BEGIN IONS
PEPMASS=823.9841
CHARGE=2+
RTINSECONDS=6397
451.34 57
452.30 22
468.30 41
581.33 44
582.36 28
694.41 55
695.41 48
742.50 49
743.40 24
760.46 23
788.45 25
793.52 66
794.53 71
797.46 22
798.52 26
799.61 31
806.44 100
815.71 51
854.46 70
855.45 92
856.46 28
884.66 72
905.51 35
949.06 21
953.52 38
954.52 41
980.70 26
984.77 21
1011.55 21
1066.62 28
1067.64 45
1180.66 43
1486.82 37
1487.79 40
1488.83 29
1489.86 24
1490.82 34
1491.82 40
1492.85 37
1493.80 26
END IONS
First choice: (+304.21)-YILVGC(+57.02)WK(+304.21)
Reliability: 0.99
Theoretical neutral mass: 1645.9511 Da; Mass error: +1.5 ppm; Explained intensity: 27%; Cleavages seen: 6 of 7; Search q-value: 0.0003; Neutral mass: 1645.954 Da
Identified fragments: y4 (854.46), b4 (793.52), y1 (451.34), b3 (694.41), b2 (581.33), b1 (468.30), y5 (953.52), y6 (1066.62), y1 13C (452.30), y3 (797.46)

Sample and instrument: Species of origin: Rattus norvegicus. Sample details: strain: Sprague Dawley; material: supraoptic nucleus (neuronal cell bodies); group: treatments mixed within TMT plex: control and 48 h water deprivation; fraction: 12. Proteolytic enzyme: trypsin. The measurements used Orbitrap Fusion Lumos as the mass spectrometer and CID for fragmentation. The fragment scans are low resolution (about ±0.5 m/z).